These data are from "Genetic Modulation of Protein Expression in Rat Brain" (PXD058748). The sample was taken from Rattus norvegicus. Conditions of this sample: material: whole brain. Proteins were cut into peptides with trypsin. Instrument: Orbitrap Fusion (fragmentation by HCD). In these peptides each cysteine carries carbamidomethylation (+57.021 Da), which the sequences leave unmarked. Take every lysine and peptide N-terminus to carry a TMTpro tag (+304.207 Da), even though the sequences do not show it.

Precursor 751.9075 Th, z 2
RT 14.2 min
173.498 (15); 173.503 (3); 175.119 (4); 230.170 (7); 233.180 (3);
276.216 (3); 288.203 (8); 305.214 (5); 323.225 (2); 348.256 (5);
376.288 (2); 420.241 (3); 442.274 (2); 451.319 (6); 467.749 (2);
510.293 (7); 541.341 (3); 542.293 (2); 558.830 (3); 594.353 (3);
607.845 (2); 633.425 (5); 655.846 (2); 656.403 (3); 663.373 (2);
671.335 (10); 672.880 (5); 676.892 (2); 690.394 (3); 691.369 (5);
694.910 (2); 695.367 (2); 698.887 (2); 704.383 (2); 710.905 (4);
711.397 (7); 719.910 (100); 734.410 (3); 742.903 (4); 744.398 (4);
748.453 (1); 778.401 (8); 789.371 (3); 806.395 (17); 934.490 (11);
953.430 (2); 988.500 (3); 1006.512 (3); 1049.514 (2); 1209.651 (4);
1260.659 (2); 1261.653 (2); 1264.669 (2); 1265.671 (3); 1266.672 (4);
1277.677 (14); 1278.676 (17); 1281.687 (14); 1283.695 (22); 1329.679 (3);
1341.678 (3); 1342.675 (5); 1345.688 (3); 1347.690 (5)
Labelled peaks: y1+ +K at 451.32, y6++ at 542.29, b1+ +D at 420.24, b3+ +RD at 691.37, b4+ +D at 806.40, b5+ +M(+15.99) at 953.43, y3-CH4SO+ at 633.43, y4-CH4SO+ at 748.45, y6-CH4SO++ at 510.29, b4-NH3+ at 789.37, b6-CH4SO+ at 988.50, a3+ at 663.37, a4+ at 778.40, p-CH4SO++ at 719.91, p-H2O++ at 742.90, intact tag at 305.21
Proposed peptide: DRDDM(+15.99)VK (0.90)
Modified residues: oxidation on M5
Chemical formula: C50[13C]14H109N13[15N]4O21S
Theoretical neutral mass: 1501.8056 Da
Precursor error: -3.4 ppm
Intensity explained: 42%
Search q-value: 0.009
Taxon: Rattus norvegicus
Stretches of unproven order: R2-D3